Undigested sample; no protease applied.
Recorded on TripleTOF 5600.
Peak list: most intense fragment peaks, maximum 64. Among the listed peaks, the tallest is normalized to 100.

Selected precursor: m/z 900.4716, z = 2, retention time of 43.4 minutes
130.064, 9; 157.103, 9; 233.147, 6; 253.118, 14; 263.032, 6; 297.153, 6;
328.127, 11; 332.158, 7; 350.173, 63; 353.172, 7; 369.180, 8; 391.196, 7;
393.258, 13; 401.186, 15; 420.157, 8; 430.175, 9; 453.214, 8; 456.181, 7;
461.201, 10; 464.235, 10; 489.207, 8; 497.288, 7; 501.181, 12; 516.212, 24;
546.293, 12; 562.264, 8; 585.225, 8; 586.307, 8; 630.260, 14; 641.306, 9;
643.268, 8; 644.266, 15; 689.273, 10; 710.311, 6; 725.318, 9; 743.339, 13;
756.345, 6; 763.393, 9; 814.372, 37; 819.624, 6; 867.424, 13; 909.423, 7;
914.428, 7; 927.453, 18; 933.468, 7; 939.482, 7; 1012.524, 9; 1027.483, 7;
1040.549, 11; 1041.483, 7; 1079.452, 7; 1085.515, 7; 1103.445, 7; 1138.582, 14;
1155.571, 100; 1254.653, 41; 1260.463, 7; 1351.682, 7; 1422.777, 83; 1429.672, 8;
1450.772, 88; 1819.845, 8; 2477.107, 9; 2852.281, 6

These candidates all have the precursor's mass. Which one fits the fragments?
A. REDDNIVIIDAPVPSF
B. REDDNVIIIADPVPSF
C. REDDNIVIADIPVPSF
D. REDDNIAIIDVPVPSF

The answer is REDDNIAIIDVPVPSF, option D. b and y ions matched: 10 for A, 9 for B, 10 for C and 15 for D.

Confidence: 99%
Fragment matches: 1155.57 is b10; 1450.77 is b13; 1422.78 is a13; 350.17 is y3; 1254.65 is b11; 814.37 is b7; 516.21 is b4; 927.45 is b8; 401.19 is b3; 253.12 is y2; 630.26 is b5; 1138.58 is b10-NH3; 393.26 is internal VPVP; 743.34 is b6; 546.29 is y5; 1040.55 is b9; 464.24 is b8 2+; 725.32 is b6-H2O; 332.16 is y3-H2O; 1351.68 is b12; 909.42 is b8-H2O